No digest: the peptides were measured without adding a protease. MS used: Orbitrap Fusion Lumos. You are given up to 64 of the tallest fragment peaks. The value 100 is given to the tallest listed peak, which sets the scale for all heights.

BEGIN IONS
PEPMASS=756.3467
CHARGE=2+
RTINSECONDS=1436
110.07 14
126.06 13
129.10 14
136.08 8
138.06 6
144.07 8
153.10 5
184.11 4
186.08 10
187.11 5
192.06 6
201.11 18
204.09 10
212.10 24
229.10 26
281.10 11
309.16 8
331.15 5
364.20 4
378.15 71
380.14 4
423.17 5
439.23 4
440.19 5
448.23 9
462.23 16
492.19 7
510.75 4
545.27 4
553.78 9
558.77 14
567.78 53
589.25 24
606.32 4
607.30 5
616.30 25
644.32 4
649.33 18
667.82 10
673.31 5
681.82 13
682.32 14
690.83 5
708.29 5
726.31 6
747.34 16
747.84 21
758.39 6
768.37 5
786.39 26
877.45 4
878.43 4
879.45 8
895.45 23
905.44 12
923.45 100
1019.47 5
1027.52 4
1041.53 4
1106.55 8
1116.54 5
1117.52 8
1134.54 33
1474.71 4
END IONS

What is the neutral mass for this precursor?
In daltons, 1510.679, from (m/z − 1.00728) × 2.

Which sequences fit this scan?
1. ESYLRHHPNPMM, probability 99%

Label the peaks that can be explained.
110.07 -> imm. H, 136.08 -> imm. Y, 184.11 -> internal PN-CO, 201.11 -> internal PM-CO, 212.10 -> internal PN, 229.10 -> internal PM, 281.10 -> y(2), 309.16 -> internal PNP, 378.15 -> y(3), 380.14 -> b(3), 462.23 -> b(7) 2+, 492.19 -> y(4), 510.75 -> b(8) 2+, 558.77 -> b(9)-H2O 2+, 567.78 -> b(9) 2+, 589.25 -> y(5), 607.30 -> b(10)-H2O 2+, 616.30 -> b(10) 2+, 649.33 -> b(5), 673.31 -> b(11)-NH3 2+, 681.82 -> b(11) 2+, 682.32 -> b(11) 2+ isotope, 747.34 -> precursor-H2O 2+, 747.84 -> precursor-NH3 2+, 758.39 -> a(6), 768.37 -> b(6)-H2O, 786.39 -> b(6), 895.45 -> a(7), 905.44 -> b(7)-H2O, 923.45 -> b(7), 1019.47 -> y(8), 1106.55 -> a(9), 1116.54 -> b(9)-H2O, 1117.52 -> b(9)-NH3, 1134.54 -> b(9)

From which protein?
PDZ and LIM domain protein 3 isoform X1 (LOC103517780, A0A1S3DG36), residues 190 to 201.

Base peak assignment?
mz=923.45; ion=b(7); description=the first 7 residues (ESYLRHH), charge 1+

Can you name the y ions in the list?
y2, y3, y4, y5 and y8.